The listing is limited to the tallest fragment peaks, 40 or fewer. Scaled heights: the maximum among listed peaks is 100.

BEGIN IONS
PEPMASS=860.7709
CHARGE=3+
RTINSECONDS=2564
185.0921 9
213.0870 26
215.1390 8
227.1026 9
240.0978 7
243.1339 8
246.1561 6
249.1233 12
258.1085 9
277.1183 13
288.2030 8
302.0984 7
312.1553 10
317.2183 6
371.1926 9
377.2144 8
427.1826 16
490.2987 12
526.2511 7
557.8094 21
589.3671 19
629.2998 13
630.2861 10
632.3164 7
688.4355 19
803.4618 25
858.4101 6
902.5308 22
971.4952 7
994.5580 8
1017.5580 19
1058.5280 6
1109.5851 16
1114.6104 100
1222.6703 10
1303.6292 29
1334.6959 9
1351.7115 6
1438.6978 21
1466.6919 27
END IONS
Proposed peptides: {"FEAQRPELSSTGYPDVDVVLTTR": 0.99}
Monoisotopic mass: 2579.2867 Da | Precursor mass error: +1.6 ppm | Matched intensity: 81% | Protein match: Hydrogenase, Fe-only (Cthe_0342, A3DCA1) | Residues: 361-383
Fragment assignments: 1114.6104 y10, 1303.6292 b12, 1466.6919 b13, 213.0870 int. PD, 803.4618 y7, 902.5308 y8, 1438.6978 a13, 557.8094 y10++, 688.4355 y6, 589.3671 y5, 1017.5580 y9, 427.1826 int. PDVD, 277.1183 b2, 490.2987 y4, 249.1233 a2, 312.1553 int. PDV, 1334.6959 y12, 185.0921 int. PD-CO, 227.1026 int. PE, 243.1339 int. EL, 215.1390 int. LT, 377.2144 y3, 632.3164 b5, 971.4952 b8, 526.2511 int. PDVDV, 1058.5280 b9, 858.4101 b7

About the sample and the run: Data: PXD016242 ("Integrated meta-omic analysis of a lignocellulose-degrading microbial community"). Sample conditions: organism: SEM1b microbial consortium (Ruminiclostridium thermocellum, Coprothermobacter proteolyticus, Methanothermobacter thermautotrophicus and others); material: cells from culture; medium: spruce cellulose medium; time: 23 h. Proteolysis: trypsin. Acquisition details: instrument Q Exactive, fragmentation HCD.